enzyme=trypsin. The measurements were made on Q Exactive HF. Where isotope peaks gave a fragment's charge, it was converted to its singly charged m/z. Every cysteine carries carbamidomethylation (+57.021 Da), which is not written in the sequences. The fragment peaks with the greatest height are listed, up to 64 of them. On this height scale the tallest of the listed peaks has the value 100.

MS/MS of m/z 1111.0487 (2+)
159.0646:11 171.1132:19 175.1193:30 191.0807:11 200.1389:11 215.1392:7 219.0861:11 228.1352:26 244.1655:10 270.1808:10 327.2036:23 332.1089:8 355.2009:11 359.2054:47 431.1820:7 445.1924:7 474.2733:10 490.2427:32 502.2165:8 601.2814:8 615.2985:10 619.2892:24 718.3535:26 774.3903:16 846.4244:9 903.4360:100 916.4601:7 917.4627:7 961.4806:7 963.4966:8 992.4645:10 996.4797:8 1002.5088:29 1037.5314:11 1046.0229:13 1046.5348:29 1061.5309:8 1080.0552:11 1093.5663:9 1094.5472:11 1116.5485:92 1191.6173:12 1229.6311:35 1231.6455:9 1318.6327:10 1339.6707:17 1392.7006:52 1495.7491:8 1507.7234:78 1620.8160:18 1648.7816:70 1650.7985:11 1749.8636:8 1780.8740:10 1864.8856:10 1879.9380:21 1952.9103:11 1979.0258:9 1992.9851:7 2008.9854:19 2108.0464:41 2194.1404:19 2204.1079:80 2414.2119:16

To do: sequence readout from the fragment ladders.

A neutral mass of 2220.083 Da follows from the precursor at m/z 1111.0487 with charge 2+.

y ions: C-terminus first, starting mass water plus a proton (19.018):
y1 175.1193: +156.1015 = R
y3 359.2054: +184.0861 = tentatively P + S, order unknown
y4 490.2427: +131.0373 = M
y5 619.2892: +129.0465 = E
y6 718.3535: +99.0643 = V
y7 846.4244: +128.0709 = Q
y8 903.4360: +57.0116 = G
y9 1002.5088: +99.0728 = V
y10 1116.5485: +114.0397 = N
y11 1229.6311: +113.0826 = L/I
y12 1392.7006: +163.0695 = Y
y13 1507.7234: +115.0228 = D
y14 1620.8160: +113.0926 = L/I
y15 1749.8636: +129.0476 = E
y16 1864.8856: +115.0220 = D
Interval from the last y ion to the full peptide (MH+): 356.20 = unidentified residues

Series: b; read from: N-terminus; start: a proton (1.007):
b2 171.1132: +170.1059 = tentatively A + V, or G + L/I, order unknown
b3 270.1808: +99.0676 = V
b? 601.2814: +331.1006 = unidentified residues
b? 992.4645: +391.1831 = unidentified residues

Joining the ladders at b 270.1808 and y 1864.8856: 87.03 = S

That gives <gap 170.1059>VSDELDYLNVGQVEM<gap 184.0861>R; these steps do not settle the rest. Any L could be I.

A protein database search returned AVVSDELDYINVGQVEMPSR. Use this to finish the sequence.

AV weighs 170.106, for the gap of 170.1059.
PS weighs 184.085, for the gap of 184.0861.
Peptide mass: 2220.073 Da (calculated).

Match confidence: high
Assignments: b2 at 171.1132; y1 at 175.1193; int(IN-CO) at 200.1389; int(IN) at 228.1352; b3 at 270.1808; int(INV) at 327.2036; int(SDE) at 332.1089; y3 at 359.2054; int(SDEL) at 445.1924; y4 at 490.2427; b6 at 601.2814; y5 at 619.2892; y6 at 718.3535; y7 at 846.4244; y8 at 903.4360; b9 at 992.4645; y9 at 1002.5088; y10 at 1116.5485; y11 at 1229.6311; b12 at 1318.6327; y12 at 1392.7006; y13 at 1507.7234; y14 at 1620.8160; y15 at 1749.8636; y16 at 1864.8856